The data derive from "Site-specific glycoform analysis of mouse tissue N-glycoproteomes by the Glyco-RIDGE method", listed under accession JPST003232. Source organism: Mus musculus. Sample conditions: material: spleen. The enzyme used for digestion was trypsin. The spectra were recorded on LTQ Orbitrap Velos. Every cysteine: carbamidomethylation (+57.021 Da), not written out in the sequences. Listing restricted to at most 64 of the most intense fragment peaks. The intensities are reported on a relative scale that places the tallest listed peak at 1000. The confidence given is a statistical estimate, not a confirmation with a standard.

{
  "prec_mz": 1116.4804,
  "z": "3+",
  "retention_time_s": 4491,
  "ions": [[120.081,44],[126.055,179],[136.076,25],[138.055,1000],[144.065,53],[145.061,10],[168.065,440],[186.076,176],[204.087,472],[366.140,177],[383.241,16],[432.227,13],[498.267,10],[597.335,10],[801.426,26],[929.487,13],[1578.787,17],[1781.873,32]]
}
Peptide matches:
* TNSSFIQGFVDHVK plus an N-glycan near 1769 Da; its composition is open: 90%
Ions assigned:
| m/z | ion |
|---|---|
| 120.081 | imm F |
| 138.055 | HexNAc fragment |
| 144.065 | HexNAc fragment |
| 168.065 | HexNAc-2H2O |
| 186.076 | HexNAc-H2O |
| 204.087 | HexNAc |
| 366.140 | HexHexNAc |
| 383.241 | y3 |
| 432.227 | QGFV internal |
| 498.267 | y4 |
| 597.335 | y5 |
| 801.426 | y7 |
| 929.487 | y8 |
| 1578.787 | Y0 |
| 1781.873 | Y1 |